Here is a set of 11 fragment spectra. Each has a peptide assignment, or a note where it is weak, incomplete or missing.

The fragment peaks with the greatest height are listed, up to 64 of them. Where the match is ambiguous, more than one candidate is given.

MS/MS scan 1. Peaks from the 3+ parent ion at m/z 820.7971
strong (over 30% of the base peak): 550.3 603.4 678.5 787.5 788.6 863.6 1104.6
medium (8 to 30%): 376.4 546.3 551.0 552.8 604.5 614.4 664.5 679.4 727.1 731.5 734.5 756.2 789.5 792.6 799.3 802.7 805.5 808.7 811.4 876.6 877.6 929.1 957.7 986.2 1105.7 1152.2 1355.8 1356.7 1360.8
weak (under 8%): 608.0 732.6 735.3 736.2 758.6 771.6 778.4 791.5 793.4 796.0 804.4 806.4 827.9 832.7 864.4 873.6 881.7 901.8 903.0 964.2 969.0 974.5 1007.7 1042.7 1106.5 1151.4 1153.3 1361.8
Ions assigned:
y1+	376.4
y3+	546.3
y4+	603.4
y5+	734.5
y6+	805.5
y7+	876.6
y9+	1104.6
y9++	552.8
y12+	1360.8
b3+	731.5
b7++	550.3
b9++	614.4
b10+	1355.8
b10++	678.5
b11++	727.1
b12++	792.6
b14++	863.6
b15++	929.1
b16++	957.7
b17++	986.2
b18++	1042.7
y6-H2O+	787.5
y4+ M+1	604.5
y5+ M+1	735.3
y6+ M+1	806.4
y7+ M+1	877.6
y9+ M+1	1105.7
b10+ M+1	1356.7
y12+ M+1	1361.8
Best hit: (tmt)-GSK(tmt)PVGDGAQPMAAMGGLK(tmt) isolated at M+1 [0.99]
Bond coverage: 12 of 18
Precursor neutral mass: 2459.369 Da (M+1 peak)

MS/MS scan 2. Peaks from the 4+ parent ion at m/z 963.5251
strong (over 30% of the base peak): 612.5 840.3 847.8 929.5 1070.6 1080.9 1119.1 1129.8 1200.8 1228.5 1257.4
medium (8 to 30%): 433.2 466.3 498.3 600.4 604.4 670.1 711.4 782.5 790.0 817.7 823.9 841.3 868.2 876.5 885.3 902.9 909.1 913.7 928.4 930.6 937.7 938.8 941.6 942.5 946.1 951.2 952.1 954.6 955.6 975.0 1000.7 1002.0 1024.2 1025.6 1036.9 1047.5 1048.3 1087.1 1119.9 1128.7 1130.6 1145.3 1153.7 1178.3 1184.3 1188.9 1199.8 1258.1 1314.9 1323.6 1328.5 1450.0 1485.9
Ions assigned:
y4+	498.3
y5+	612.5
y6+	711.4
y7+	782.5
y8+	929.5
y9+	1000.7
y10+	1128.7
y17++	876.5
y19++	1002.0
y21++	1087.1
y24++	1257.4
b4+	600.4
b8+	1070.6
b9++	604.4
b10++	670.1
b13++	840.3
b20++	1184.3
b29+++	1080.9
y11+ or y23-H2O++	1199.8
y8+ M+1	930.6
Best hit: (tmt)-VIGTLEEVHMPQN(deam)GINHPGITALAQAFAVNPLLR [0.95]
Precursor mass error: -1.4 ppm
Bond coverage: 15 of 33
Precursor neutral mass: 3850.071 Da

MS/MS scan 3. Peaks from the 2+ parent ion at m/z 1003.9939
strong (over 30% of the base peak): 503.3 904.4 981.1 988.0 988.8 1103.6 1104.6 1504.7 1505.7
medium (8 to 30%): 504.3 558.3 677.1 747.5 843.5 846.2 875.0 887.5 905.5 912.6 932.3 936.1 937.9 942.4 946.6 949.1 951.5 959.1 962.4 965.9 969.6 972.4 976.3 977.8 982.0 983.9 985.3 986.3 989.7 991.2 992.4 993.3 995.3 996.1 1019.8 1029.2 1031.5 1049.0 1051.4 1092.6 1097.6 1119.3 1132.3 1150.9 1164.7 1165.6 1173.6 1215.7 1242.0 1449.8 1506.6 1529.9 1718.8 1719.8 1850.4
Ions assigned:
y5+	558.3
y7+	843.5
y9+	1103.6
y13+	1504.7
b3+	503.3
b7+	904.4
b8+	1051.4
b9+	1164.7
b11+	1449.8
b14+	1718.8
b7-NH3+	887.5
precursor-H2O++	995.3
b3+ M+1	504.3
b7+ M+1	905.5
y9+ M+1	1104.6
y13+ M+1	1505.7
Best hit: (tmt)-TGN(deam)ANTDFIWVGPDNR [0.55] / another sequence or form [0.45]
Precursor neutral mass: 2005.973 Da

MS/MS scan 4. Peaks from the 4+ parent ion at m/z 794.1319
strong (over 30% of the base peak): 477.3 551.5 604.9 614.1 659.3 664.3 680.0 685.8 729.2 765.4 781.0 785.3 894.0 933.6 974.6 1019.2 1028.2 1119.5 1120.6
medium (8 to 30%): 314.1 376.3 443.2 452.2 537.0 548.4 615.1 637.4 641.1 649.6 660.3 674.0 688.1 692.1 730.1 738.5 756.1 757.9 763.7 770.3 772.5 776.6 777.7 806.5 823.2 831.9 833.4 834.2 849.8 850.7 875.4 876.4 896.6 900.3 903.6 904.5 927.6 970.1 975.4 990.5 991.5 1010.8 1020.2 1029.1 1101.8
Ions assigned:
y1+	376.3
y2+	477.3
y3+	548.4
y4+	649.6
y6+	875.4
y9++	614.1
y10++	692.1
y13++	849.8
y14++	900.3
y17++	1028.2
y17+++	685.8
b5+	659.3
b7+	903.6
b8+	990.5
b9+	1119.5
b16++	896.6
b17++	974.6
b13++ or b6-H2O+	738.5
b5+ M+1	660.3
b9+ M+1	1120.6
Best hit: (tmt)-GEGDAPFSEPGTTSTQRPSS(ph)PETATK(tmt) [0.75] / (tmt)-GEGDAPFSEPGTTSTQRPS(ph)SPETATK(tmt) [0.10] / (tmt)-GEGDAPFSEPGTTSTQRPSSPET(ph)ATK(tmt) [0.05]
The site of the modification is ambiguous.
Precursor neutral mass: 3172.498 Da

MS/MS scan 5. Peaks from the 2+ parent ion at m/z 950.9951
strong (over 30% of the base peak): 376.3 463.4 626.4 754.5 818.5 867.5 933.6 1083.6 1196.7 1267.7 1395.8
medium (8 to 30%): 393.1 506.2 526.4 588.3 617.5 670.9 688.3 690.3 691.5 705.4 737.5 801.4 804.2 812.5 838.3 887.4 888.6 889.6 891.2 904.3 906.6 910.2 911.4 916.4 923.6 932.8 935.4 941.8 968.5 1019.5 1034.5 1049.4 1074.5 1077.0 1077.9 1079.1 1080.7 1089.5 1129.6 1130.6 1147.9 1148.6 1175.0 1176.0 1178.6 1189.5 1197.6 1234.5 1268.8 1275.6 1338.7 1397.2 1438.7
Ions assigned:
y1+	376.3
y2+	463.4
y3+	626.4
y4+	754.5
y5+	867.5
y6+	968.5
y7+	1083.6
y8+	1196.7
y9+	1267.7
y10+	1338.7
y11+	1395.8
y13++	812.5
b3+	393.1
b4+	506.2
b7+	705.4
b8+	818.5
b9+	933.6
b10+	1034.5
b12+	1275.6
b13+	1438.7
y4-NH3+	737.5
y8-H2O+	1178.6
b7-NH3+	688.3
b8-NH3+	801.4
b9-NH3+	916.4
b11-H2O+	1129.6
y8+ M+1	1197.6
y9+ M+1	1268.8
Best hit: NYDIGAALDTIQYSK(tmt) [0.99]
Precursor mass error: -1.3 ppm
Bond coverage: 13 of 14
Precursor neutral mass: 1899.976 Da

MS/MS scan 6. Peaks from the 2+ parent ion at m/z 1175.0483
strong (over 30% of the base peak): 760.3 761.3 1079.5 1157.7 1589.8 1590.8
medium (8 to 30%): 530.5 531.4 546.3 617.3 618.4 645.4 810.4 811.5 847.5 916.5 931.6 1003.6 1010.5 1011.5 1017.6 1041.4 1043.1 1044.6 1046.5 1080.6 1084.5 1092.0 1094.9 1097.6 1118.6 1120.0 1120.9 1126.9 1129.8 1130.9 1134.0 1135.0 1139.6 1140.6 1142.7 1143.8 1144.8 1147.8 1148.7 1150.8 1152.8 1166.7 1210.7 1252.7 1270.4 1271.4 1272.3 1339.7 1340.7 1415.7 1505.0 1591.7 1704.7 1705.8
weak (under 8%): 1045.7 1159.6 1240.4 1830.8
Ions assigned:
y6+	810.4
y8+	1010.5
y9+	1139.6
y10+	1252.7
y11+	1415.7
y13+	1589.8
y14+	1704.7
b3+	546.3
b4+	645.4
b5+	760.3
b6+	847.5
b8+	1097.6
b9+	1210.7
b10+	1339.7
b14+	1830.8
b7-H2O+	916.5
b8-H2O+	1079.5
a4+	617.3
b5+ M+1	761.3
y6+ M+1	811.5
y9+ M+1	1140.6
b10+ M+1	1340.7
y13+ M+1	1590.8
y14+ M+1	1705.8
Best hit: (tmt)-N(deam)SNVDSSYLESLYQSC(cam)PR [0.50] / (tmt)-NSN(deam)VDSSYLESLYQSC(cam)PR [0.45]
The site of the modification is ambiguous.
Precursor neutral mass: 2348.082 Da

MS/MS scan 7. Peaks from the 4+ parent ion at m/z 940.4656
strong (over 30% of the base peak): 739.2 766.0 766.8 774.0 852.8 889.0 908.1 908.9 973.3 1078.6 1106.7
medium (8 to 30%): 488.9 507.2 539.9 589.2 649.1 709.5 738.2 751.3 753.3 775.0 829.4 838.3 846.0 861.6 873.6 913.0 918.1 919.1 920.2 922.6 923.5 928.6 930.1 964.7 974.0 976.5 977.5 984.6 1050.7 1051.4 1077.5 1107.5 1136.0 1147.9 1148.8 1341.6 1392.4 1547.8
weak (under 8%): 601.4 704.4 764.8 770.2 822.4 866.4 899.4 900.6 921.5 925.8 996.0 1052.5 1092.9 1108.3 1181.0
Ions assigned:
y6+	751.3
y8+	976.5
y8++	488.9
y9+	1077.5
y14++	774.0
b9++	601.4
b11++	709.5
b13++	822.4
b16++	973.3
b19++	1106.7
b24++	1341.6
b6-H2O+	900.6
y8+ M+1	977.5
Best hit: (tmt)-LQRPPPEGPESPETAEPGLPGDTVTPQPDC(cam)GFR isolated at M+1 [0.90]
Bond coverage: 8 of 32
Precursor neutral mass: 3757.833 Da (M+1 peak)

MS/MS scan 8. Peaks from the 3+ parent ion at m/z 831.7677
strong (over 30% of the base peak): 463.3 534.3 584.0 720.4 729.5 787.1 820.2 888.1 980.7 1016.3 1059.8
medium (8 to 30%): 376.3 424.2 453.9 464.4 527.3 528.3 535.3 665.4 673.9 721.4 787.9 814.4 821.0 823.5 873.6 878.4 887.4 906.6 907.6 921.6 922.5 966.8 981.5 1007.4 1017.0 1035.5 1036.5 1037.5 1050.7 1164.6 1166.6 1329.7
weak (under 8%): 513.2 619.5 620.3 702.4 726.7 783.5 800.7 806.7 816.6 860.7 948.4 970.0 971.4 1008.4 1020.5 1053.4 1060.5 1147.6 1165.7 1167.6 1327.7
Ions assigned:
y1+	376.3
y2+	463.3
y3+	534.3
y4+	720.4
y6+	921.6
y7+	1036.5
y8+	1164.6
y9+	1327.7
b1+	424.2
b3+	620.3
b6+	906.6
b6++	453.9
b7++	527.3
b8+	1166.6
b8++	584.0
b9+	1329.7
b9++	665.4
b10++	729.5
b11++	787.1
b14++	980.7
b15++	1016.3
b16++	1059.8
y4-H2O+	702.4
y5-H2O+	816.6
y8-NH3+	1147.6
b14-H2O++	971.4
b16-H2O++	1050.7
b13++ or y13++	887.4
y16++ or b7-H2O+	1035.5
y2+ M+1	464.4
y3+ M+1	535.3
y6+ M+1	922.5
y7+ M+1	1037.5
y8+ M+1	1165.7
b8+ M+1	1167.6
Best hit: (tmt)-H(cam)PVTGQFLYQDSNWASK(tmt) [0.75] / another sequence or form [0.25]
Precursor neutral mass: 2492.281 Da

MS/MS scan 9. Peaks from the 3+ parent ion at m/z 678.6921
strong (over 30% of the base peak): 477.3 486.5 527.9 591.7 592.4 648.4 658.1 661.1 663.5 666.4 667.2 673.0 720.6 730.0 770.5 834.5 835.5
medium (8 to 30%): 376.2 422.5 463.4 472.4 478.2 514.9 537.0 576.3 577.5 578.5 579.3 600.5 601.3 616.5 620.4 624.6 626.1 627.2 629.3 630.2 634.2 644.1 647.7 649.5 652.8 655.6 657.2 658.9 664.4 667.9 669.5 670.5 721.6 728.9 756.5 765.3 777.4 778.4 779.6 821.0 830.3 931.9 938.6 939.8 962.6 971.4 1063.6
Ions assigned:
y1+	376.2
y2+	477.3
y3+	576.3
y4+	663.5
y5+	720.6
y6+	777.4
y7+	834.5
y8+	962.6
y9+	1063.6
b4+	669.5
b5+	756.5
b6++	422.5
b7+	971.4
b7++	486.5
b8++	537.0
b10++	629.3
b11++	658.1
b13++	730.0
b14++	779.6
b15++	830.3
b14-H2O++	770.5
precursor-H2O+++	673.0
y2+ M+1	478.2
y4+ M+1	664.4
y5+ M+1	721.6
y6+ M+1	778.4
y7+ M+1	835.5
Best hit: (tmt)-ASSH(cam)SSQTQGGGSVTK(tmt) [0.70] / another sequence or form [0.30]
Precursor neutral mass: 2033.054 Da

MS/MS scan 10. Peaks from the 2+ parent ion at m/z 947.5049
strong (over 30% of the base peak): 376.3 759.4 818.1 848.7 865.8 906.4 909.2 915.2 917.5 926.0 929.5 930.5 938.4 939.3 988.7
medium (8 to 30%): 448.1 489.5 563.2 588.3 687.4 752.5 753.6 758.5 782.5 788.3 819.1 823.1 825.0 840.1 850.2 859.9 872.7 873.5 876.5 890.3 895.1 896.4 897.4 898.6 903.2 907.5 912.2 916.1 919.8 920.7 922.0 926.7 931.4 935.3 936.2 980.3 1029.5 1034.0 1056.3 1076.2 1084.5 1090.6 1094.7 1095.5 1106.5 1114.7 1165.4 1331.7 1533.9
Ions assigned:
y1+	376.3
y2+	489.5
y3+	588.3
y7+	988.7
y10+	1331.7
y12+	1533.9
b2+	448.1
b3+	563.2
b6+	906.4
precursor-H2O++	938.4
precursor-NH3++	939.3
b6+ M+1	907.5
Best hit: (tmt)-MSDNNN(deam)GLTEVLK(tmt) [0.95]
Precursor mass error: +1.8 ppm
Bond coverage: 7 of 12
Precursor neutral mass: 1892.995 Da

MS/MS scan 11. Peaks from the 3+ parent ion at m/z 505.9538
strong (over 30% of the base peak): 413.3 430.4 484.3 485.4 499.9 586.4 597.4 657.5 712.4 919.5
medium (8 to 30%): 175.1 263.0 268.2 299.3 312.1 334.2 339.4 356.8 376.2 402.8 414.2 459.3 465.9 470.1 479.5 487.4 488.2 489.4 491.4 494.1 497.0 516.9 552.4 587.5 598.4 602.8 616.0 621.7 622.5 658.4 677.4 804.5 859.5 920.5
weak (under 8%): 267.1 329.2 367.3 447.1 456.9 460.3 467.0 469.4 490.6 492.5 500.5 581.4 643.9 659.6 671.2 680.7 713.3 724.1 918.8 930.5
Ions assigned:
y1+	175.1
y2+	312.1
y3+	413.3
y4+	484.3
y5+	597.4
y5++	299.3
y6+	712.4
y6++	356.8
y7+	859.5
y7++	430.4
y8+	930.5
y8++	465.9
b3+	487.4
b4+	586.4
b5+	657.5
b6+	804.5
b6++	402.8
b7+	919.5
b8++	516.9
b9++	552.4
b10++	602.8
y8-H2O++	456.9
b3-H2O+	469.4
a3+	459.3
precursor-H2O+++	499.9
y3+ M+1	414.2
y4+ M+1	485.4
b4+ M+1	587.5
y5+ M+1	598.4
b5+ M+1	658.4
y6+ M+1	713.3
b7+ M+1	920.5
Best hit: (tmt)-GLSVAFDLATHR [0.99]
Precursor mass error: -0.8 ppm
Bond coverage: 9 of 11
Precursor neutral mass: 1514.840 Da
Termini: one end was not made by the enzyme

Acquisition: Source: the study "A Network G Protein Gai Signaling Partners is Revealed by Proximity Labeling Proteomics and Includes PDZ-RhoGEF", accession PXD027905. The sample derives from Homo sapiens. The study used BioID2 proximity labeling in intact cells to find proteins that selectively interact with the GTP-bound (active) form of Gαi1. Biotinylated proteins from cells expressing BioID2-tagged Gαi1 constructs, including a constitutively active mutant, were compared by TMT 10-plex quantitative proteomics. All conditions are multiplexed in one pooled, fractionated sample. Digestion was done with trypsin. Mass spectrometer: Orbitrap Fusion. Fragmentation method: CID. MS2 resolution: low (0.5 m/z tolerance).